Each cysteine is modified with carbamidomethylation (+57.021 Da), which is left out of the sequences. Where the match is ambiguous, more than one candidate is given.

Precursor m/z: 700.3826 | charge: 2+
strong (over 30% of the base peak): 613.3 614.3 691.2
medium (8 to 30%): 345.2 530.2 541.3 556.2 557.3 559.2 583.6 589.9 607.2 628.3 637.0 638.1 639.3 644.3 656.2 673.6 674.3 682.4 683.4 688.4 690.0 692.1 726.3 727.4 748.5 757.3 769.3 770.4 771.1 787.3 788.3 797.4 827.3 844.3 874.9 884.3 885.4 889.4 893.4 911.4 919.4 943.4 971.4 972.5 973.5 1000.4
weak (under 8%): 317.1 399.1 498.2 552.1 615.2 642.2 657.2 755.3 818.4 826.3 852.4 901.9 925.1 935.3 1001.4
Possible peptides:
1. EWISSALGPAAVAK, high, 99%
Chemical formula: C64H102N16O19
Precursor mass error: -0.0 ppm
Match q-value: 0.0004
Residues the ladder does not order: E1-I3, P9-A11, V12-K14
Peak assignments:
y3: 317.1
y6: 556.2
y7: 613.3
y8: 726.3
y9: 797.4
y9²⁺: 399.1
y10: 884.3
y11: 971.4
b6: 674.3
b7: 787.3
b8: 844.3
b4-H2O: 498.2
b6-H2O: 656.2
b7-H2O: 769.3
b8-H2O: 826.3
precursor-H2O²⁺: 691.2
y7 isotope: 614.3
y8 isotope: 727.4
y11 isotope: 972.5

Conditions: Digestion was done with trypsin. Spectra were acquired by CID fragmentation. Fragment m/z values are accurate only to about 0.5.